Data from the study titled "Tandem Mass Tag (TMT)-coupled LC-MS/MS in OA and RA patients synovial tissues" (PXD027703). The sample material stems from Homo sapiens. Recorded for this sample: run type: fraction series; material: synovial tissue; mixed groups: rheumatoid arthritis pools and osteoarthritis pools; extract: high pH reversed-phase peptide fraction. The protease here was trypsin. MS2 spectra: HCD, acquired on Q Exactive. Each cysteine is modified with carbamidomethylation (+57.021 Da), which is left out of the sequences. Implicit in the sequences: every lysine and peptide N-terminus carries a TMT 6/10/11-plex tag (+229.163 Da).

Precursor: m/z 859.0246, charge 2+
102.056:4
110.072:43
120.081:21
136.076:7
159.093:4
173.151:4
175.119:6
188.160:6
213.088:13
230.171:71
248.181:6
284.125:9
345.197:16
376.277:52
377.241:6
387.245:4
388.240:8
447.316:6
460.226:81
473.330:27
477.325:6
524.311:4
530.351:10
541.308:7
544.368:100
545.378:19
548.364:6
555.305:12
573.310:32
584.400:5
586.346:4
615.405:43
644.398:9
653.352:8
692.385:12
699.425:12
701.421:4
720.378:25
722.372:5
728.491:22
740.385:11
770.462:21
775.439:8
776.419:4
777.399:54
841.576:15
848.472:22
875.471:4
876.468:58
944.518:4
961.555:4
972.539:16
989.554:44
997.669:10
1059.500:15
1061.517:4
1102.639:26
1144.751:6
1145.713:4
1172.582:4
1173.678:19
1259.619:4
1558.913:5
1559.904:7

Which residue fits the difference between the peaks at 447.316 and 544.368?
The spacing comes out at 97.052. That corresponds to proline (P), residue mass 97.053.

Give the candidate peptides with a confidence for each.
DDLFGVILAPAK 99%

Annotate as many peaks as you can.
120.081 is F immonium, 230.171 is cleaved tag, 345.197 is b1, 376.277 is y1, 447.316 is y2, 460.226 is b2, 544.368 is y3, 555.305 is b3-H2O, 573.310 is b3, 615.405 is y4, 692.385 is a4, 720.378 is b4, 728.491 is y5, 777.399 is b5, 841.576 is y6, 848.472 is a6, 876.468 is b6, 961.555 is a7, 989.554 is b7, 997.669 is y8, 1102.639 is b8, 1173.678 is b9

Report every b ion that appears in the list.
b1, b2, b3, b4, b5, b6, b7, b8 and b9.

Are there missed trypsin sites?
Zero missed sites.

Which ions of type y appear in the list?
y1, y2, y3, y4, y5, y6 and y8.

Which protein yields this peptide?
Solute carrier family 12 member 9 (SLC12A9, Q9BXP2), residues 375 to 386.